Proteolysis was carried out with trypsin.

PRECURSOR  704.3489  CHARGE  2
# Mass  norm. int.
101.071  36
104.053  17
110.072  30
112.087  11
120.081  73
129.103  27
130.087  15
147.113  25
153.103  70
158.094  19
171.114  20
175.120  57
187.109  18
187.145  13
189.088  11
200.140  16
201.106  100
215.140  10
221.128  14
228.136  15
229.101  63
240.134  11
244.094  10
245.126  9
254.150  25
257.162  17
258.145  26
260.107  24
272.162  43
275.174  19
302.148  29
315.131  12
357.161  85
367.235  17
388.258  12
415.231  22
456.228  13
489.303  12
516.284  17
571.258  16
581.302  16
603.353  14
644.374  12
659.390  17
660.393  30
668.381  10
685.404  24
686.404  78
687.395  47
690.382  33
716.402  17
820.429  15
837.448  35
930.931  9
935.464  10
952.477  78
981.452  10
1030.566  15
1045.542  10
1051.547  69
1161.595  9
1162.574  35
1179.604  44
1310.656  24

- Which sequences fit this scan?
  PMQVDFSNTLQK
Assignment confidence: almost certain

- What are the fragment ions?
  Q immonium 101.07
M immonium 104.05
F immonium 120.08
y1-18 129.10
y1-17 130.09
y1 147.11
int(TL-28) 187.15
int(QV-28) 200.14
a2 201.11
int(TL) 215.14
int(QV) 228.14
b2 229.10
y2-18 257.16
y2-17 258.15
int(MQ) 260.11
y2 275.17
b3 357.16
y3 388.26
b4 456.23
y4 489.30
b5 571.26
y10-18^2 581.30
y5 603.35
y6 690.38
y7-17 820.43
y7 837.45
y8 952.48
y9 1051.55
y10-18 1161.60
y10-17 1162.57
y10 1179.60
y11 1310.66